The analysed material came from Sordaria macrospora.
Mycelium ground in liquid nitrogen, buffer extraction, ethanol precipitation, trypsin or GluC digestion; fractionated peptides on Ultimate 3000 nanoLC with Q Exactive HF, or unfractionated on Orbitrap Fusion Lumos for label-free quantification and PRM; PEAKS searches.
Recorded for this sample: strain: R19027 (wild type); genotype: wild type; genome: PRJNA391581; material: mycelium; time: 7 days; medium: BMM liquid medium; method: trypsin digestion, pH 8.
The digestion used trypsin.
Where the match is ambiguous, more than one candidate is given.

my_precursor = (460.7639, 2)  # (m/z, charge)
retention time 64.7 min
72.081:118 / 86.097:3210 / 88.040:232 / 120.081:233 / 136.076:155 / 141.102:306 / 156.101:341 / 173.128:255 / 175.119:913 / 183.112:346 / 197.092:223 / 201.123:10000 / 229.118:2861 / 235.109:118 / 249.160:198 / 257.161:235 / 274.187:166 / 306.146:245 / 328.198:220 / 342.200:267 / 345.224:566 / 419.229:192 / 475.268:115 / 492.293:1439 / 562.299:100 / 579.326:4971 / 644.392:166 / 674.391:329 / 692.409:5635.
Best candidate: DILSFAVR (prob. 0.99)
Mods: none; Theoretical neutral mass: 919.5127 Da; Mass error: +0.6 ppm; Cleavages seen: 6 of 7; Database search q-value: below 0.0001; From protein: Carbohydrate kinase PfkB domain-containing protein (SMACR_02593, A0A8S8ZY80); Residues: 407-414; Protein's organism: Sordaria macrospora; Observed mass: 919.513 Da; Stretches of unproven order: D1-I2
Marked peaks: 201.123 (a2), 692.409 (y6), 579.326 (y5), 86.097 (imm L/I), 229.118 (b2), 492.293 (y4), 175.119 (y1), 345.224 (y3), 674.391 (y6-H2O), 342.200 (b3), 306.146 (internal SFA), 257.161 (y2-NH3), 120.081 (imm F), 88.040 (a1), 328.198 (y3-NH3), 419.229 (internal LSFA), 274.187 (y2), 235.109 (internal SF), 72.081 (imm V), 475.268 (y4-NH3), 562.299 (y5-NH3)